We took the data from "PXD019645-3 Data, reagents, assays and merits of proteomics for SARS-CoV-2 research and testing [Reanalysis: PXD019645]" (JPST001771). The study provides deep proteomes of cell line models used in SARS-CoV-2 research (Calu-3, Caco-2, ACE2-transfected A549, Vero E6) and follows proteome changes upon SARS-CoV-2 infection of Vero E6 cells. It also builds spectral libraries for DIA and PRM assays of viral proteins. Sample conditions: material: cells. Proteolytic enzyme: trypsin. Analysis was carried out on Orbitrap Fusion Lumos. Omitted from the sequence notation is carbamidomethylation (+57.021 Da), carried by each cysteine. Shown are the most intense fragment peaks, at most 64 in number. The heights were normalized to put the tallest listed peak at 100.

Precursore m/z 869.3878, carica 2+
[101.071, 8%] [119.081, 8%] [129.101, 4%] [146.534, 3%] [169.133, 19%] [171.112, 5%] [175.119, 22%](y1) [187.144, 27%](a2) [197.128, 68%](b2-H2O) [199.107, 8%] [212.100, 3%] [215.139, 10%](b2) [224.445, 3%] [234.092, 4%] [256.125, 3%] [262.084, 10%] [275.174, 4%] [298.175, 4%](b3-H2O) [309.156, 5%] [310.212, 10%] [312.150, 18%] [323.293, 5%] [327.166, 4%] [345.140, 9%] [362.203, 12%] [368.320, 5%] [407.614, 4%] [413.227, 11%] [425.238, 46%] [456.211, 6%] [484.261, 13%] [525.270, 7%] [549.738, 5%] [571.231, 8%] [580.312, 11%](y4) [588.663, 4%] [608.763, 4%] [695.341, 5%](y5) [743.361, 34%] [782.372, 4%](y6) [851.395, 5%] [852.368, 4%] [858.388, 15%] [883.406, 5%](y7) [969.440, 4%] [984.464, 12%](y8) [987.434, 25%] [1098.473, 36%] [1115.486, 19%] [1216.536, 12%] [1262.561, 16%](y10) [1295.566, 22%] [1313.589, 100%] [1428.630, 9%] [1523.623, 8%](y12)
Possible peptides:
- TITCYDTTSDEYLR, probability 99%
Modified residues: only the fixed ones; Theoretical neutral mass: 1736.7563 Da; Error: +2.7 ppm; Explained intensity: 26%; Order not fixed by the main ion series: T1-I2, T3-C4, Y5-D6, E11-L13